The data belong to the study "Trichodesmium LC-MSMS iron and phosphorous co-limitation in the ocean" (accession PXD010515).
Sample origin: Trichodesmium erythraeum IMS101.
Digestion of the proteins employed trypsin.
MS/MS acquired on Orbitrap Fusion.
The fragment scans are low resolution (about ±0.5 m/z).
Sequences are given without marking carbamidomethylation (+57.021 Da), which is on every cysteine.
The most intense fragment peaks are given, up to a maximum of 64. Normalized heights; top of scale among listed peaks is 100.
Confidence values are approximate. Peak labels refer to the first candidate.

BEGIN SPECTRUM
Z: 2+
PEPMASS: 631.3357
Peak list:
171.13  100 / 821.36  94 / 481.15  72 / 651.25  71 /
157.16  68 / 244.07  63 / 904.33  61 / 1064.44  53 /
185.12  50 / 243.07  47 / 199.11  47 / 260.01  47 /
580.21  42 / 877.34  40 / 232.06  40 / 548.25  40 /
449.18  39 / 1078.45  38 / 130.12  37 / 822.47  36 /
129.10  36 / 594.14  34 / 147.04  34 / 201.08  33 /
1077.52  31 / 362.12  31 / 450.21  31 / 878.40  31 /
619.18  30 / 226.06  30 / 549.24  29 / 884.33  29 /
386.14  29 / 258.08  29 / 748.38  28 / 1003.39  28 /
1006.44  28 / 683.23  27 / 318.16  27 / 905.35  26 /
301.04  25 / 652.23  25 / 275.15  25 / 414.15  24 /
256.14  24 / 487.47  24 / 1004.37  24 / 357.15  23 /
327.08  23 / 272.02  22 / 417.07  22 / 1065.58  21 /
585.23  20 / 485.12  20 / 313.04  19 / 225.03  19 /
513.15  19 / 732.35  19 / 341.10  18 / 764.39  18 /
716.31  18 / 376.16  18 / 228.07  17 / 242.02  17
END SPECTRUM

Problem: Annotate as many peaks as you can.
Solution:
y1+ +K: 147.04
y2+ +Q: 275.15
y3+ +S: 362.12
y4+ +S: 449.18
y5+ +V: 548.25
y7+ +SI: 748.38
y8+ +E: 877.34
y9+ +E: 1006.44
y10+ +A: 1077.52
b2+ +AL: 185.12
b3+ +A: 256.14
y1-H2O+: 129.10
y2-NH3+: 258.08
a2+: 157.16
a3+: 228.07
a4+: 357.15

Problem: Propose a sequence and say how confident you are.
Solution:
- ALAEESIVSSQK, very high